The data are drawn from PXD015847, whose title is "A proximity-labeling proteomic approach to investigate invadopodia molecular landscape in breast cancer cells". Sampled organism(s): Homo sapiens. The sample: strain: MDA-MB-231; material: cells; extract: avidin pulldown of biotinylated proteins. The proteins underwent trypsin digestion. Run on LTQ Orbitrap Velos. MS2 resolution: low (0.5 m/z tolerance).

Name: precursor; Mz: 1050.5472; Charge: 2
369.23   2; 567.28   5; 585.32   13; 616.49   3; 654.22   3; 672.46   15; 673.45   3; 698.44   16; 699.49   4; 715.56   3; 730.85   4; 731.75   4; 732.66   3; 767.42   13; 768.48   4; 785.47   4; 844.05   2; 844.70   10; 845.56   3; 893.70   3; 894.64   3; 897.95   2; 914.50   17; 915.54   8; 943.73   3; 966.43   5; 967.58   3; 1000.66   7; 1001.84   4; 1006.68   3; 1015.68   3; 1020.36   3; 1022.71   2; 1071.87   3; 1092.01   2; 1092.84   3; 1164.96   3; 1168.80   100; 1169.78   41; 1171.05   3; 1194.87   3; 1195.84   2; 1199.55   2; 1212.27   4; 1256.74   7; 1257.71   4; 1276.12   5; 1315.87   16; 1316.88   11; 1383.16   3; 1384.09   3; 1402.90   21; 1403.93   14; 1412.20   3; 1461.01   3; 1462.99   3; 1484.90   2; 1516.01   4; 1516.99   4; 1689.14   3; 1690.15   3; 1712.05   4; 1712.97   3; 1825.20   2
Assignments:
ion	m/z
y_5	616.49
y_6 +V	715.56
y_7 +E	844.70
y_8 +V	943.73
y_9 +G	1000.66
y_11 +PA	1168.80
y_12 +F	1315.87
y_13 +S	1402.90
y_14 +I	1516.01
b_3 +[+26.0157]-VQD	369.23
b_5 +SE	585.32
b_6 +I	698.44
b_7 +S	785.47
b_12	1256.74
b_14 +EV	1484.90
b_16 +QV	1712.05
b_5-18	567.28
b_7-18	767.42
b_8-18	914.50
b_6+i	699.49
y_7+i	845.56
y_9+i	1001.84
y_11+i	1169.78
b_12+i	1257.71
y_12+i	1316.88
y_13+i	1403.93
y_14+i	1516.99
b_16+i	1712.97
Best candidate: [+26.0157]-VQDSEISFPAGVEVQVLEK
How sure: 90%
Alternative assignments: n/a
PTMs: an acetaldehyde adduct on the N-terminus; Precursor error: +0.6 ppm; Intensity explained: 72%; Source protein: SH3 and PX domain-containing protein 2A (SH3PXD2A, Q5TCZ1); Measured neutral mass: 2099.080 Da; Stretches of unproven order: V1-D3, S4-E5, P9-A10, Q15-V16, L17-K19